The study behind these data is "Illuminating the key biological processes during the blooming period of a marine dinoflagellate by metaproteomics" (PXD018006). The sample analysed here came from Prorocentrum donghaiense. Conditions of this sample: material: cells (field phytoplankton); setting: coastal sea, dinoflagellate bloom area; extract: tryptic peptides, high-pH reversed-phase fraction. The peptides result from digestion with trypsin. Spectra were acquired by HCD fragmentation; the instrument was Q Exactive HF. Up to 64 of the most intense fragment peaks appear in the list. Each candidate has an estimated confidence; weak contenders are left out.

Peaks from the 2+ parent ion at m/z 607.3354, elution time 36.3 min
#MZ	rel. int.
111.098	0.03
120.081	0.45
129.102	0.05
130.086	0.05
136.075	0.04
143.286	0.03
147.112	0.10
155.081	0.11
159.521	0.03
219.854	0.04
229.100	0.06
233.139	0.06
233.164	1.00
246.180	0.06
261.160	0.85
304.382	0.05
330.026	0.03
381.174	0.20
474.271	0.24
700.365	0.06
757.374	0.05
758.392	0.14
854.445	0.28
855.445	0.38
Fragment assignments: 147.112 is y1; 246.180 is y2; 474.271 is y4; 700.365 is y6; 854.445 is y8; 261.160 is b2; 129.102 is y1-H2O; 130.086 is y1-NH3; 233.164 is a2; 155.081 is internal PG; 229.100 is internal PM; 381.174 is internal PGPE; 120.081 is Imm-F
Sequence: FLVPGPEPMVK
Posterior probability: 0.99
Calculated mass: 1212.6577 Da | Matched intensity: 80% | Cleavages seen: 6 of 10 | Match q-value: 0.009 | From protein: PWI domain-containing protein (PCOR1329_LOCUS46702, A0ABN9UAF0) | Protein positions: 705-715